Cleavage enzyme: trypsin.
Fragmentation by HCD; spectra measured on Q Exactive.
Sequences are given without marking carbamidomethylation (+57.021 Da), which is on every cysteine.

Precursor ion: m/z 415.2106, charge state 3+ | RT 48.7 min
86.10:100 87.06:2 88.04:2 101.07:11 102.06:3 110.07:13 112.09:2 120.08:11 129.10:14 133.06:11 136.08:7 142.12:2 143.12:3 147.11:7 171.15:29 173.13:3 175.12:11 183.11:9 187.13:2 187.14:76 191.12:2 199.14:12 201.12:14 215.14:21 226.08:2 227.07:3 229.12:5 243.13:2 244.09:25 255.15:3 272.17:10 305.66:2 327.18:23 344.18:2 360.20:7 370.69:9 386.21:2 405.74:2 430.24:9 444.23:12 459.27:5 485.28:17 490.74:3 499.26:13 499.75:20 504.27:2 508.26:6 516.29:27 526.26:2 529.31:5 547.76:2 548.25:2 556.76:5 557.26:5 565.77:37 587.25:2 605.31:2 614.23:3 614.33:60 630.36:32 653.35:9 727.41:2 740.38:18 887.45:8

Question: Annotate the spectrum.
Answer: immonium L/I = 86.10, immonium N = 87.06, immonium D = 88.04, immonium Q = 101.07, immonium H = 110.07, immonium R-NH3 = 112.09, immonium F = 120.08, y1 = 175.12, a2 = 201.12, b2 = 229.12, internal DQ = 244.09, y6++ = 327.18, y3 = 360.20, y7++ = 370.69, y8++ = 444.23, y4 = 459.27, y5-NH3 = 499.26, y9-NH3++ = 499.75, y9++ = 508.26, y5 = 516.29, b10-H2O++ = 526.26, y10-H2O++ = 556.76, y10-NH3++ = 557.26, y10++ = 565.77, y6 = 653.35, y7 = 740.38, y8 = 887.45

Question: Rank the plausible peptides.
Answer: IDQFSHGVANR (almost certain)
Likely also present: TLEVNPR, charge 2, m/z 414.73; its peaks: b2 = 215.14, y2 = 272.17, b3 = 344.18, y3 = 386.21, y4 = 485.28, y5 = 614.33, y6 = 727.41